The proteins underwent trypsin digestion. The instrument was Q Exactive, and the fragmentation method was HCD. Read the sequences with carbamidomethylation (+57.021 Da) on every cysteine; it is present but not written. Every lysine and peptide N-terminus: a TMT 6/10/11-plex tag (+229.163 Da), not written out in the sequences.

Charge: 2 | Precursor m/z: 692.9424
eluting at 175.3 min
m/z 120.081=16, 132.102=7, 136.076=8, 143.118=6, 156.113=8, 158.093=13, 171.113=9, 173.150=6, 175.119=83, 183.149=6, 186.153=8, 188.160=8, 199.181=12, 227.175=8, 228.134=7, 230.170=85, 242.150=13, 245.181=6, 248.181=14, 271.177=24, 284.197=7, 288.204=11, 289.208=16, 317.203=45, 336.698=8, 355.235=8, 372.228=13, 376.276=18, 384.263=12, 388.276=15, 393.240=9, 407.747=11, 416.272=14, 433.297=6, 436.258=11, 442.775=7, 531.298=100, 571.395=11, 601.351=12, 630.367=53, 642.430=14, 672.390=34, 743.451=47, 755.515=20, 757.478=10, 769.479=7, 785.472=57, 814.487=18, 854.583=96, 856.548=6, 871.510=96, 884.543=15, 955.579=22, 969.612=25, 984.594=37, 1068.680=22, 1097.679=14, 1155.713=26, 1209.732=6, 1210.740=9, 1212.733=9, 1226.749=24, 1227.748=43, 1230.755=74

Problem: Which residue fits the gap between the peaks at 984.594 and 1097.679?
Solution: The residue mass of leucine or isoleucine (L/I) is 113.084, which matches the gap of 113.085.

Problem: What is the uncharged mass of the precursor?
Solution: Mass (neutral) 1383.870 Da, computed as (m/z − 1.00728) × 2.

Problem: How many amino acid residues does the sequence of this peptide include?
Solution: 11 residues in total.

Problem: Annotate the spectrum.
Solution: y1 at 175.119; y2 at 288.204; y5 at 571.395; y6 at 642.430; y7 at 755.515; y8 at 854.583; y9 at 969.612; y10 at 1068.680; b1 at 317.203; b2 at 416.272; b3 at 531.298; b4 at 630.367; b5 at 743.451; b6 at 814.487; b7 at 871.510; b8 at 984.594; b9 at 1097.679; y1-NH3 at 158.093; y2-NH3 at 271.177; y3-NH3 at 384.263; a1 at 289.208; a2 at 388.276; internal GL-CO at 143.118; internal GL at 171.113; internal LL-CO at 199.181; internal LL at 227.175; internal LAG at 242.150; internal VLA at 284.197; internal LAGL at 355.235; tag ion at 230.170

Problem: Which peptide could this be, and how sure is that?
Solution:
- SVDVLAGLLLR (almost certain, 99%)